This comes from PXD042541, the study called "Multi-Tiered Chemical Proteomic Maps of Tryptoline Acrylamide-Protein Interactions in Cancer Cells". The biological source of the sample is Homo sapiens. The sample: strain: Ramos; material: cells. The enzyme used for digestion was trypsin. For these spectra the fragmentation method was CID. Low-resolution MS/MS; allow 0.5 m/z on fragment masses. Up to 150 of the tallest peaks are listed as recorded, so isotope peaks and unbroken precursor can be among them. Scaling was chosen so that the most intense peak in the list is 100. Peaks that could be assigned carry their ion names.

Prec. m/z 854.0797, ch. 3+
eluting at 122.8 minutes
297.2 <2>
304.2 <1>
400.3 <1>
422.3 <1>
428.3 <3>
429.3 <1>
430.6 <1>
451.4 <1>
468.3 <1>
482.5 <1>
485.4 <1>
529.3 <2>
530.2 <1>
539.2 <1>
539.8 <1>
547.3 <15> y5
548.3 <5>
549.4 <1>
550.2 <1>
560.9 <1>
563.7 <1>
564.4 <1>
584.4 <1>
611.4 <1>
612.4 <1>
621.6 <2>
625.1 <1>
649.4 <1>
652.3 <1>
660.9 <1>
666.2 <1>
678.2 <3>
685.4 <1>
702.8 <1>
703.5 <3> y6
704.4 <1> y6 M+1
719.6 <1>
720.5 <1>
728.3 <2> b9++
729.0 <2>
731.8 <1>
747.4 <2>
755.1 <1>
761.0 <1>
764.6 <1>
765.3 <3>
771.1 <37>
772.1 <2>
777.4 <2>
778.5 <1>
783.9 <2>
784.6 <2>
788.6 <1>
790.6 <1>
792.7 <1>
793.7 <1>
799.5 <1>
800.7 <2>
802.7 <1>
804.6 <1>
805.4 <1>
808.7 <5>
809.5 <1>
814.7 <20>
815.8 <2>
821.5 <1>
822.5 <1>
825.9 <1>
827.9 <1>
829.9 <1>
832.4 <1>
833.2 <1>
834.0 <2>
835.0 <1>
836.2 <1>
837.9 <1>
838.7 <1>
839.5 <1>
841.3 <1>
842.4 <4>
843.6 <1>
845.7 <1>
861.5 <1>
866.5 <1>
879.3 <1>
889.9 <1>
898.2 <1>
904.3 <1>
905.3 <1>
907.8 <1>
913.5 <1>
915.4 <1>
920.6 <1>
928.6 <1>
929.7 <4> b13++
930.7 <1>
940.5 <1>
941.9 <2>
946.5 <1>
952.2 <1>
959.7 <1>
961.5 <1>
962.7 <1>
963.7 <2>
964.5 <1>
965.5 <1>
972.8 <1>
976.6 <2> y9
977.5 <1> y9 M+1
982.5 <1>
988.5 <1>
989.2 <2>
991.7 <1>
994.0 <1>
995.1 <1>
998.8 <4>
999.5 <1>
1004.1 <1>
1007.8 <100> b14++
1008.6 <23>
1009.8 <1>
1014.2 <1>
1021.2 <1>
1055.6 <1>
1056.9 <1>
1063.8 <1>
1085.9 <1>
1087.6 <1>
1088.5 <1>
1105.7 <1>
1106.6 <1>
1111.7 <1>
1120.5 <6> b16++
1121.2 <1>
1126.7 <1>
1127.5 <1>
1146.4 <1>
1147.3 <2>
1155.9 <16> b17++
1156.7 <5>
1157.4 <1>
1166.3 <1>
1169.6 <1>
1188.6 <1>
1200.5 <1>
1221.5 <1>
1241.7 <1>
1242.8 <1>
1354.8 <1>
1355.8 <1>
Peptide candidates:
* [TMTpro]-GWTQWYDLTEDGTRPQAMT, probability 99%
Modifications: a TMTpro tag on the N-terminus
Calculated monoisotopic mass: 2559.2025 Da
Precursor error: +5.8 ppm
Bonds covered: 6 of 18
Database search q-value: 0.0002
Measured neutral mass: 2559.217 Da
Residues whose order the peaks leave open: G1-T9, D11-T13, P15-Q16, M18-T19